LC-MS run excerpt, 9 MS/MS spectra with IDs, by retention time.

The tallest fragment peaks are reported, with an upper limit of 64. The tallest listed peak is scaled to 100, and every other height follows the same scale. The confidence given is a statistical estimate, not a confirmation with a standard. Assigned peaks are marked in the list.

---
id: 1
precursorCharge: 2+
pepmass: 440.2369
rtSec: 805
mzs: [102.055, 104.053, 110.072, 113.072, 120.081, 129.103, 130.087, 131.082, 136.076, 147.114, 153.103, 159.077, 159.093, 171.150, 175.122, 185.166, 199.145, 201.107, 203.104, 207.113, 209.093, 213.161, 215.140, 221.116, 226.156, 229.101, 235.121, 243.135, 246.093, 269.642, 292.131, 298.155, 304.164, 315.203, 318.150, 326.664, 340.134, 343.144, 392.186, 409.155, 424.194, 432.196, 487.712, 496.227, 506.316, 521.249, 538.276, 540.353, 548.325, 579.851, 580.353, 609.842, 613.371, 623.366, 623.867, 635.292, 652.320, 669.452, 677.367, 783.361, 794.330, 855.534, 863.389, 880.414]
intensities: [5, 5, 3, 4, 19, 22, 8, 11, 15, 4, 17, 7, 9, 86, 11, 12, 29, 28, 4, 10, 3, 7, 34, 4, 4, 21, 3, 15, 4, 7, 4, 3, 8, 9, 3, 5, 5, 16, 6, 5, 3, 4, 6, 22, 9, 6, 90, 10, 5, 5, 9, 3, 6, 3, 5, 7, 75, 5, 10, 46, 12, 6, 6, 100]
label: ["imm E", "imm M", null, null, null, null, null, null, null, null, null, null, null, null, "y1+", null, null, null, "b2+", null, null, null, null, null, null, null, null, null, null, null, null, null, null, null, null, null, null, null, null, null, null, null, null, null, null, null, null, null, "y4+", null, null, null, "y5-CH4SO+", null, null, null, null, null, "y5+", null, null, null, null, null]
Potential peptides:
1) TTELM(+15.99)LR (good)
Molecular formula: C36H66N10O13S; From protein: Cell shape-determining protein MreB (mreB, A0A8S0W6C3); Order not shown by the fragments: L4-L6
Likely interfering peptide: VVLEPMNPHER/3 at m/z 440.90, with b2+ 199.145, y2+ 304.164, y4+ 538.276, y5+ 652.320, y6+ 783.361, y7+ 880.414

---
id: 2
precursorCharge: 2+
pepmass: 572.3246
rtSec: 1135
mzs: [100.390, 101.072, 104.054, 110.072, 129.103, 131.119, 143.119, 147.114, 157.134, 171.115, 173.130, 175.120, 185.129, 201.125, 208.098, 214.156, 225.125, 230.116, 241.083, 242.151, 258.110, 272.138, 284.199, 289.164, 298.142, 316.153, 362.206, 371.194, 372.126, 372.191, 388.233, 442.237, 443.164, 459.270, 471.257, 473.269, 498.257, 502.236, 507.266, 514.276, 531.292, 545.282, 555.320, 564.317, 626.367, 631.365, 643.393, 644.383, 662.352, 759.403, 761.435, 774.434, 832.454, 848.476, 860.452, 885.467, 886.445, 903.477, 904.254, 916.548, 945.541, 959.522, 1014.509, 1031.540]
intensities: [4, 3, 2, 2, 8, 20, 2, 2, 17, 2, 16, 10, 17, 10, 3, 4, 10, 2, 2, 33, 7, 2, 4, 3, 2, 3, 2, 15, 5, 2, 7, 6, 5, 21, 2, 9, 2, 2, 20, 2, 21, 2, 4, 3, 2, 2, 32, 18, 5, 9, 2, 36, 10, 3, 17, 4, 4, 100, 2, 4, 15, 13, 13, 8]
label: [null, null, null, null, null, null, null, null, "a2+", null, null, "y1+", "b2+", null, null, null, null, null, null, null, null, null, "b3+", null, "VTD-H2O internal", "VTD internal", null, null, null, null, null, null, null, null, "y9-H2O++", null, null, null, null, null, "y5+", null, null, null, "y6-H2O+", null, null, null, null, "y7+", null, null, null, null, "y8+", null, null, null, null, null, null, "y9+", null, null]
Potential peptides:
1) AIVTDLPGTTR (firm)
Molecular formula: C49H86N14O17; From protein: tRNA modification GTPase MnmE (mnmE, A0A8S0XUX2); Order not shown by the fragments: A1-I2, D5-L6, P7-T10
Likely interfering peptide: IQEMALAVNR/2 at m/z 572.81, with b2+ 242.151, y2+ 289.164, b3+ 371.194, y3+ 388.233, y4+ 459.270, b4+ 502.236, y6+ 643.393, y7+ 774.434, y8+ 903.477, y9+ 1031.540

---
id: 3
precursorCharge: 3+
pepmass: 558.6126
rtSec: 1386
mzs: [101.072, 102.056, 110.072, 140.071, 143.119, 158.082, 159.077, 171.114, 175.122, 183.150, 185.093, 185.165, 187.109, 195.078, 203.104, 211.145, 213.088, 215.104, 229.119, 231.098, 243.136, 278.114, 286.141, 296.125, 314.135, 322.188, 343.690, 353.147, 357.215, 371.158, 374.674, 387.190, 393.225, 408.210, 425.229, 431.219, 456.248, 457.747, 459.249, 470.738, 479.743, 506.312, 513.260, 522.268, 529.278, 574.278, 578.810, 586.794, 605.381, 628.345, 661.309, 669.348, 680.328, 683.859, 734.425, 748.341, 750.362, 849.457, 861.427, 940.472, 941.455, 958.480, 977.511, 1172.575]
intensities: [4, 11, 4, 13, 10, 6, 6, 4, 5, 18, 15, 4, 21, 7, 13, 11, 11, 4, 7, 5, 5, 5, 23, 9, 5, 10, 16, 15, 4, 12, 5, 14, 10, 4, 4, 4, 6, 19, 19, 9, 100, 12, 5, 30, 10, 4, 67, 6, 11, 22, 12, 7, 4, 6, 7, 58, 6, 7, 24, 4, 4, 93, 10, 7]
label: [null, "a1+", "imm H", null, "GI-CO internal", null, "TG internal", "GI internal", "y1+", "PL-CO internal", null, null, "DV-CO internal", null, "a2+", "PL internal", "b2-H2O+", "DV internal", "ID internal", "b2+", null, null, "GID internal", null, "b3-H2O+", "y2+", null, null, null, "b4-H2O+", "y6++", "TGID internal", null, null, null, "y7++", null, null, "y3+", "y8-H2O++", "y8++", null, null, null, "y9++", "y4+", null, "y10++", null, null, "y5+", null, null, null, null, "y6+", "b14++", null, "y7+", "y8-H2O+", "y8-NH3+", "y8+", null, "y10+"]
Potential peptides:
1) ETTGIDVPLSSDHFR (firm)
Molecular formula: C72H112N20O26; From protein: Aldehyde dehydrogenase B (DEACI_0771, A0A8S0WW96); Order not shown by the fragments: E1-T2, T3-I5
Likely interfering peptide: AIHALVEDQVLEVEPGRNSR/4 at m/z 558.80, with b4+ 393.225, b5+ 506.312, b6+ 605.381, b7+ 734.425, b8+ 849.457, b9+ 977.511

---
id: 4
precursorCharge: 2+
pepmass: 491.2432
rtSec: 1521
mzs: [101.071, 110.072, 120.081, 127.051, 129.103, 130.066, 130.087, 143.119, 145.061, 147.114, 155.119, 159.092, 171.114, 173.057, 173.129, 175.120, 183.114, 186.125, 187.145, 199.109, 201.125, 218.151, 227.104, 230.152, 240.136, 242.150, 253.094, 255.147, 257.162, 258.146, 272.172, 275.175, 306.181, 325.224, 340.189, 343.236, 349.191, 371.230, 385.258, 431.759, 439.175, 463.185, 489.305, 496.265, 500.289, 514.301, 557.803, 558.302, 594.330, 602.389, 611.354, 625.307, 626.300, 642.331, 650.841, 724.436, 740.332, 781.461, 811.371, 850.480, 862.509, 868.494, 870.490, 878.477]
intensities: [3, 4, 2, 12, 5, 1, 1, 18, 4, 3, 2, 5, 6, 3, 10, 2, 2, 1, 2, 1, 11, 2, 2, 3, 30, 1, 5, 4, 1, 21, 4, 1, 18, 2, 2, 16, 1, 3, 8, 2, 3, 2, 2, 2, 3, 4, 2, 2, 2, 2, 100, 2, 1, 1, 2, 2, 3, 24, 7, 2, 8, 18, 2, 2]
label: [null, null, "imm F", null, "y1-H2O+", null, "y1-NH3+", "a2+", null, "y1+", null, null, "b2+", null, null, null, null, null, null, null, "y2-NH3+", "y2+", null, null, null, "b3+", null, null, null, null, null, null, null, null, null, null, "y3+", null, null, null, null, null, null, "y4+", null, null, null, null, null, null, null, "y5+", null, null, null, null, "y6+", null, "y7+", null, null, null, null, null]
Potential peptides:
1) GLADEFMAK (good)
Molecular formula: C43H68N10O14S; From protein: FAD dependent oxidoreductase (DEACI_2803, A0A8S0W4I1); Order not shown by the fragments: G1-L2
Likely interfering peptide: LSGLPELPR/2 at m/z 491.29, with y1+ 175.120, b3+ 258.146, y2+ 272.172, b4+ 371.230, y3+ 385.258, y4+ 514.301, y5+ 611.354, y6+ 724.436, y7+ 781.461, y8+ 868.494

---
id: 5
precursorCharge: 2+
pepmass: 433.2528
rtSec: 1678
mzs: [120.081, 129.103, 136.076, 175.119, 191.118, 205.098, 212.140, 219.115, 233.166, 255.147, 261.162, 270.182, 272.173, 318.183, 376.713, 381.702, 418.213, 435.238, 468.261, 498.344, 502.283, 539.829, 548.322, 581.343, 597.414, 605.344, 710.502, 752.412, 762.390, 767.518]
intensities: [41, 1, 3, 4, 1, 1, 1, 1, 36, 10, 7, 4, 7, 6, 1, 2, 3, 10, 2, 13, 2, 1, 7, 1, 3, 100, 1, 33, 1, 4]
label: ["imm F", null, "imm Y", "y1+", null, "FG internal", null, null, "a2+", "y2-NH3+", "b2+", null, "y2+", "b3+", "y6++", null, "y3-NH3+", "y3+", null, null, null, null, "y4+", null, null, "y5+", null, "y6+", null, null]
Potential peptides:
1) LFGLYPR (firm)
Molecular formula: C43H64N10O9; From protein: Amidohydrolase family (DEACI_0287, A0A8S0Y4I6); Order not shown by the fragments: none
Likely interfering peptide: VGLVPILR/2 at m/z 433.80, with b3+ 270.182, y4+ 498.344, y5+ 597.414, y7+ 767.518

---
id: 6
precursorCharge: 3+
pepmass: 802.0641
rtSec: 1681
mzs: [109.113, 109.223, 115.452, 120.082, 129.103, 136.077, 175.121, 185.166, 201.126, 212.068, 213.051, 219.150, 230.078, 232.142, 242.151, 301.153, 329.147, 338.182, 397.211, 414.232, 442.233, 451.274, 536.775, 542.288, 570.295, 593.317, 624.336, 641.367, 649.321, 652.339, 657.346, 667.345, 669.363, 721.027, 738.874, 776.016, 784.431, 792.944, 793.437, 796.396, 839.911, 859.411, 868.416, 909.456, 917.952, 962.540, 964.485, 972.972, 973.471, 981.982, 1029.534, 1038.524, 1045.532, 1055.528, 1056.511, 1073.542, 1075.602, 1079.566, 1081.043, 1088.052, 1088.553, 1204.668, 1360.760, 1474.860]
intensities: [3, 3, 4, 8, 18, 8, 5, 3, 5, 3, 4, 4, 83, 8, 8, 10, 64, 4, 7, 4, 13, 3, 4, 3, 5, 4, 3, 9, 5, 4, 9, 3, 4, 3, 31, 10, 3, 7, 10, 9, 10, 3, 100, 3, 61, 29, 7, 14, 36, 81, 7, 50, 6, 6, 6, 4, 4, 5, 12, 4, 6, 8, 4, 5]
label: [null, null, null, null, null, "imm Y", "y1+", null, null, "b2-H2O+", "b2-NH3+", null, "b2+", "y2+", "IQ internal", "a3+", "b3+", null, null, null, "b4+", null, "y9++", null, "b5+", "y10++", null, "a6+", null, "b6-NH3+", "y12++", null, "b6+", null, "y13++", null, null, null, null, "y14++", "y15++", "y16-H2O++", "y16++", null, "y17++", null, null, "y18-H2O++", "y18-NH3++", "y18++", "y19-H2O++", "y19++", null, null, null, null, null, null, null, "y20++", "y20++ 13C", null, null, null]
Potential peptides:
1) DNVIQVGSDYGALPNRWSAEGR (firm)
Molecular formula: C103H158N32O35; From protein: Parallel beta-helix repeat (Two copies) (DEACI_0713, A0A8S0WLL6); Order not shown by the fragments: D1-N2, G11-A12, P14-E20

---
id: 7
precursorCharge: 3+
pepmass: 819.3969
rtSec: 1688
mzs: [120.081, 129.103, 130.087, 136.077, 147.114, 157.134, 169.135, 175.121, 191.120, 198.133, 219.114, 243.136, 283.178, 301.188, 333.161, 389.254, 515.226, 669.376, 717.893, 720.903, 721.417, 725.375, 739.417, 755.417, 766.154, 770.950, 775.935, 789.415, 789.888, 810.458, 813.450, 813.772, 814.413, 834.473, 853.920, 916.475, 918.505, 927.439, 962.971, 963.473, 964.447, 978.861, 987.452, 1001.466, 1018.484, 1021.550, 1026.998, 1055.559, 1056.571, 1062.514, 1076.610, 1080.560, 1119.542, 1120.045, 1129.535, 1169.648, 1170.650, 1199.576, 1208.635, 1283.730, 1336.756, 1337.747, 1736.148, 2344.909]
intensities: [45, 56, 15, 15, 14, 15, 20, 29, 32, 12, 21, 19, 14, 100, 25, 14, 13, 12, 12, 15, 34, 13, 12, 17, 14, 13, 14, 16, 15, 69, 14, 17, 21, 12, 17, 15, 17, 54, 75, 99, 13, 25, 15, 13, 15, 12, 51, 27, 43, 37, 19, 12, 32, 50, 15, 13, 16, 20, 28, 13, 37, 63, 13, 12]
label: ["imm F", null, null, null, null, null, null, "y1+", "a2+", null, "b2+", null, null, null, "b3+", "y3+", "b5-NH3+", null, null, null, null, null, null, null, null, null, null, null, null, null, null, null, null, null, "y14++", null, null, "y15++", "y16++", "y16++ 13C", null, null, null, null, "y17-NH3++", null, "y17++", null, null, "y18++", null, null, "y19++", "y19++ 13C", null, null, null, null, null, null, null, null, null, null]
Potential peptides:
1) AFNAQAFEENRFDQANVDLTR (good)
Molecular formula: C106H158N32O36; From protein: ABC transporter (DEACI_0863, A0A8S0WWD9); Order not shown by the fragments: A1-F2, E8-D18, L19-T20

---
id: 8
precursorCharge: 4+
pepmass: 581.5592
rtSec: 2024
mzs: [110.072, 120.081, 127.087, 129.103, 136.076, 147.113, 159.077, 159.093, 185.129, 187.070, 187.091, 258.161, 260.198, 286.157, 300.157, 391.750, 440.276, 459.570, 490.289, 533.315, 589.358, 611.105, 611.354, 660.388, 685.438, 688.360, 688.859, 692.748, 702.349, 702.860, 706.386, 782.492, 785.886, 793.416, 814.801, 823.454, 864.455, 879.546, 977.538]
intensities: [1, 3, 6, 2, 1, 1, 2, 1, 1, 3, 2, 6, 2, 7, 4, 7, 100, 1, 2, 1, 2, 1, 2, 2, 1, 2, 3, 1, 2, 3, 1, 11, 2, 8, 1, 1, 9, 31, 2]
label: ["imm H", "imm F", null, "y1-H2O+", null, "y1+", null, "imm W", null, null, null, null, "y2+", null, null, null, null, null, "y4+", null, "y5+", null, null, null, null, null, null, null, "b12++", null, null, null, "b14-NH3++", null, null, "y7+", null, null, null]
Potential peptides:
1) TPKLDELEHGPWPSFVTEIK (good)
Molecular formula: C108H163N25O32; From protein: Sulfite reductase (NADPH) (DEACI_0668, A0A8S0W6P1); Order not shown by the fragments: T1-W12, S14-F15, T17-E18

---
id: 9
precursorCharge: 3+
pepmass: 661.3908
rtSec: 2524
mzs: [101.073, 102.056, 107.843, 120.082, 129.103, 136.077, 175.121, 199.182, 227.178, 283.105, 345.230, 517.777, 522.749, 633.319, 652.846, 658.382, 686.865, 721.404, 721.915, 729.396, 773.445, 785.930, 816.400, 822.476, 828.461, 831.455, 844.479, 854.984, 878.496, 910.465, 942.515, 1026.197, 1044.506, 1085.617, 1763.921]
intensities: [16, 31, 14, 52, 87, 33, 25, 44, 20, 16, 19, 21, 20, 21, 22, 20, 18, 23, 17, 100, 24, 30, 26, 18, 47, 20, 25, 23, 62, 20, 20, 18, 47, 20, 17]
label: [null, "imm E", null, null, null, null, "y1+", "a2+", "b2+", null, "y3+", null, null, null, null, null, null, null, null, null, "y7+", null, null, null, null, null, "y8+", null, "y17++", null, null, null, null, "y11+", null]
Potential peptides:
1) LINGELEKAGIALLSDGLR (good)
Molecular formula: C87H152N24O28; From protein: Anaerobic nitric oxide reductase flavorubredoxin (DEACI_1566, A0A8S0WYQ5); Order not shown by the fragments: N3-K8, A9-I11, L13-D16, G17-L18

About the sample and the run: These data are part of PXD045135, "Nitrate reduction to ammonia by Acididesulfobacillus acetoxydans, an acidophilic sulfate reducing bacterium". Source species: Acididesulfobacillus acetoxydans. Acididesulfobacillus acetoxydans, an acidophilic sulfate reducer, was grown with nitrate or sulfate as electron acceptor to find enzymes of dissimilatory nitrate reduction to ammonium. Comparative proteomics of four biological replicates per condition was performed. Cleavage enzyme: trypsin. Mass spectrometer Orbitrap Exploris 480, fragmentation HCD.